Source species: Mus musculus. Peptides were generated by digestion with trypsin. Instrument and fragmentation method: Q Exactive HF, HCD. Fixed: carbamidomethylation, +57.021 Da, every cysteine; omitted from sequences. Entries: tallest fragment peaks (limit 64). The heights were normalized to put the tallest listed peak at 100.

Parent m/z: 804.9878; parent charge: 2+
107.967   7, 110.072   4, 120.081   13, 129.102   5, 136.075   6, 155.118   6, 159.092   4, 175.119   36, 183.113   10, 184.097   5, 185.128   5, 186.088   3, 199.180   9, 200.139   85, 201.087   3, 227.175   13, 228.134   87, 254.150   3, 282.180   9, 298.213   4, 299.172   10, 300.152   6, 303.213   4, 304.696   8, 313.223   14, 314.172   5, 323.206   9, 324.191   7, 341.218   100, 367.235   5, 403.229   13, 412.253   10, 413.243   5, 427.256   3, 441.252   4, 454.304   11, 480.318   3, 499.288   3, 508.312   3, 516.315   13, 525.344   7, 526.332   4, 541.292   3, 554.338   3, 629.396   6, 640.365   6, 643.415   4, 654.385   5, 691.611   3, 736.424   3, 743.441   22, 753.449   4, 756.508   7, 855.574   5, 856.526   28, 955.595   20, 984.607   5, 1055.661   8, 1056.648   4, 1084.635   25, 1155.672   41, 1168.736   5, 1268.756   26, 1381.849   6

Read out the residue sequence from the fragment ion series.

Precursor (2+) at m/z 804.9878: neutral mass 1607.961 Da.

y series, C-terminal residue first, counted from water plus a proton (19.018):
y1 175.119: +156.101 = R
y ion 403.229: +228.110 = possibly D + L/I, or E + V, or M + P (order not shown)
y ion 516.315: +113.086 = L/I
y ion 629.396: +113.081 = L/I
y ion 743.441: +114.045 = N
y ion 856.526: +113.085 = L/I
y ion 955.595: +99.069 = V
y ion 1084.635: +129.040 = E
y ion 1155.672: +71.037 = A
y ion 1268.756: +113.084 = L/I
y ion 1381.849: +113.093 = L/I
The whole peptide (MH+) lies 227.12 above the last y ion, matching possibly A + R, or L/I + N, or Q + V (order not shown)

b ladder, read from the N-terminal end, beginning with a proton (1.007):
b2 228.134: +227.127 = possibly A + R, or L/I + N, or Q + V (order not shown)
b3 341.218: +113.084 = L/I
b4 454.304: +113.086 = L/I
b5 525.344: +71.040 = A
b6 654.385: +129.041 = E
b7 753.449: +99.064 = V

These singly charged ions give only part of the sequence: <gap 227.127>LLAEVLNLL<gap 228.110>R. Any L could be I.

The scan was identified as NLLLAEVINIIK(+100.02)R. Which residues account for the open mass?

Gap 227.127 -> NL (227.127)
Gap 228.110 -> K(+100.02) (228.111)
Peptide mass: 1607.961 Da (calculated).

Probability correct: 99%
Fragment matches: 175.119 [y1] | 185.128 [internal LA] | 199.180 [internal LL-CO] | 200.139 [a2] | 201.087 [internal AE] | 227.175 [internal LL] | 228.134 [b2] | 298.213 [internal LLA] | 313.223 [a3] | 314.172 [internal LAE] | 323.206 [b3-H2O] | 324.191 [b3-NH3] | 341.218 [b3] | 403.229 [y2] | 413.243 [internal LAEV] | 427.256 [internal LLAE] | 454.304 [b4] | 499.288 [y3-NH3] | 508.312 [b5-NH3] | 516.315 [y3] | 525.344 [b5] | 629.396 [y4] | 654.385 [b6] | 736.424 [b7-NH3] | 743.441 [y5] | 753.449 [b7] | 856.526 [y6] | 955.595 [y7] | 1084.635 [y8] | 1155.672 [y9] | 1268.756 [y10] | 1381.849 [y11]